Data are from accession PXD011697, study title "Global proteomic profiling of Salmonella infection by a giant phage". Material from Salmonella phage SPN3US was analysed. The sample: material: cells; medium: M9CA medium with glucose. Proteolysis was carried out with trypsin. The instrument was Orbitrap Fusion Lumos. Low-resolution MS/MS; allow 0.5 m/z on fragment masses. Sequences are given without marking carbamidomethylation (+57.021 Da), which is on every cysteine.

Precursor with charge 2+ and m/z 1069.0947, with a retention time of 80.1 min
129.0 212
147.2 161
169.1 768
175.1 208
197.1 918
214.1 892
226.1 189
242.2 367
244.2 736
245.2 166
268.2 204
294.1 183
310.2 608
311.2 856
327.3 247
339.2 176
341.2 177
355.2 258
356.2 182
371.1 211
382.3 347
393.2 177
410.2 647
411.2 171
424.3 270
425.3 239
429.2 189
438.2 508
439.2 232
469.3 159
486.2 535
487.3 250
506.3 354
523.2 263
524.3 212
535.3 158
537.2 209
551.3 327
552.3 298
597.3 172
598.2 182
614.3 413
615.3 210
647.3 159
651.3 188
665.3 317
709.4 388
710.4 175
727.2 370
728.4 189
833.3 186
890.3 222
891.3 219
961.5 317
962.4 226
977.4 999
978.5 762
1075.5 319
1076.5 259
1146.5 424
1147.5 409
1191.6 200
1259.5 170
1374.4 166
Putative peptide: VNPVLQLNLANAYLQGGQPK (99%)
Formula: C96H157N27O28 | Theoretical neutral mass: 2136.1691 Da | Bonds covered: 15 of 19 | Stretches of unproven order: V1-N2, L7-N8, G17-Q18, P19-K20
Labelled peaks: y1-H2O (129.0) | b2-NH3 (197.1) | b2 (214.1) | y2-H2O (226.1) | y2 (244.2) | b3-NH3 (294.1) | b3 (311.2) | b4-NH3 (393.2) | b4 (410.2) | y4 (429.2) | y5 (486.2) | b5-NH3 (506.3) | b5 (523.2) | y6-NH3 (597.3) | y6 (614.3) | y6+i (615.3) | b6 (651.3) | y7-H2O (709.4) | y7 (727.2) | y7+i (728.4) | y8 (890.3) | y9 (961.5) | y9+i (962.4) | y10 (1075.5) | y10+i (1076.5) | y11 (1146.5) | y12 (1259.5)